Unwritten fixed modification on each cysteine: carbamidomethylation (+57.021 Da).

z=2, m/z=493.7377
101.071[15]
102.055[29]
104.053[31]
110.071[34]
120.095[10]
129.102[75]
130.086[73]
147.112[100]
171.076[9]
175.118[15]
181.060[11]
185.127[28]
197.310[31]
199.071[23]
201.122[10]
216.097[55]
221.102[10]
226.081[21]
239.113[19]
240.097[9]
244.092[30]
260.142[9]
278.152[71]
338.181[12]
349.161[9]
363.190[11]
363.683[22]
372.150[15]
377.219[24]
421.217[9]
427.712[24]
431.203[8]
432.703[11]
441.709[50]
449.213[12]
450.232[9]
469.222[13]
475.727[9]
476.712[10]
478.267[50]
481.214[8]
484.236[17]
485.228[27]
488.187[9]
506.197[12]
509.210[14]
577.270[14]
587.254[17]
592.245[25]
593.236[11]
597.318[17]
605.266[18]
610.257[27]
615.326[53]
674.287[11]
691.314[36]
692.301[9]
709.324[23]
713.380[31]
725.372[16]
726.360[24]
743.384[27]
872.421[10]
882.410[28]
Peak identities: y1 147.112, y2 278.152, y3 377.219, y4 478.267, y5 615.326, y6 743.384, y7 872.421, b2 244.092, b3 372.150, b4 509.210, b5 610.257, b6 709.324, y1-H2O 129.102, y1-NH3 130.086, y2-H2O 260.142, y5-H2O 597.318, y6-H2O 725.372, y6-NH3 726.360, y6-H2O²⁺ 363.190, y6-NH3²⁺ 363.683, y7-H2O²⁺ 427.712, b2-H2O 226.081, b5-H2O 592.245, b5-NH3 593.236, b6-H2O 691.314, b6-NH3 692.301, a2 216.097, a4 481.214, prec-NH3²⁺ 485.228, int(TV) 201.122, int(HT-H2O) 221.102, int(HT) 239.113, int(HTV) 338.181, int(HTVM) 469.222, imm. Q 101.071, imm. E 102.055, imm. M 104.053, imm. H 110.071
Suggested sequence: NEQHTVMK (0.99)
Modified residues: none | Formula: C40H67N13O14S | Matched intensity: 72% | Cleavages seen: 7 of 7 | Source protein: Eukaryotic translation initiation factor 2D (EIF2D, P41214) | Position in protein: 447-454 | Measured neutral mass: 985.461 Da | Order not shown by the fragments: none

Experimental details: Species sampled: Homo sapiens. Conditions of this sample: strain: HEK293; material: cells; extract: total proteome; method: SILAC labelling; fraction: 07. Protein cleavage by trypsin. Fragmentation used: HCD.